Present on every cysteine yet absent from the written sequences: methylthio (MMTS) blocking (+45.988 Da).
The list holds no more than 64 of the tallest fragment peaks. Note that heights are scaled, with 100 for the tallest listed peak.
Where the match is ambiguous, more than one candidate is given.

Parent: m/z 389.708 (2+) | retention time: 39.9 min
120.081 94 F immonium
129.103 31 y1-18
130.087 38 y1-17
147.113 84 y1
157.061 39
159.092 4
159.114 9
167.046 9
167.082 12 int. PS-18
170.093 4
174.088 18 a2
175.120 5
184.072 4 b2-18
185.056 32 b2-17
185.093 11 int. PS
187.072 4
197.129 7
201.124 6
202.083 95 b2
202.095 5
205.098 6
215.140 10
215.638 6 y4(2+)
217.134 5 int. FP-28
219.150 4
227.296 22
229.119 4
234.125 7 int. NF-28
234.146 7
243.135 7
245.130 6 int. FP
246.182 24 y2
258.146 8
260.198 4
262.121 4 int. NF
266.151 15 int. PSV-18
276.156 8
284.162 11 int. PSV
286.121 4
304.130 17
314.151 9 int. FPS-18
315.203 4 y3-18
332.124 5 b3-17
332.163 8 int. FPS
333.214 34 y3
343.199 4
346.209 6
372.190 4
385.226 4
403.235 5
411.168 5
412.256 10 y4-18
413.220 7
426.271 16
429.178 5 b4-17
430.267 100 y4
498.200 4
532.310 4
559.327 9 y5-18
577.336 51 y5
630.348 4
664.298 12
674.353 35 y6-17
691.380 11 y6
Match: SNFPSVK
Confidence: almost certain, 99%
PTMs: none | Elemental formula: C35H55N9O11 | Backbone bonds with an ion: 6 of 6 | Order taken from the database: none

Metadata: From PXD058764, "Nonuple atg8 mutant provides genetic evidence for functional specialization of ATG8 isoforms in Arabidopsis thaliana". Taxon: Arabidopsis thaliana. For digestion, trypsin was used. Fragmentation: HCD; instrument: Orbitrap Exploris 480.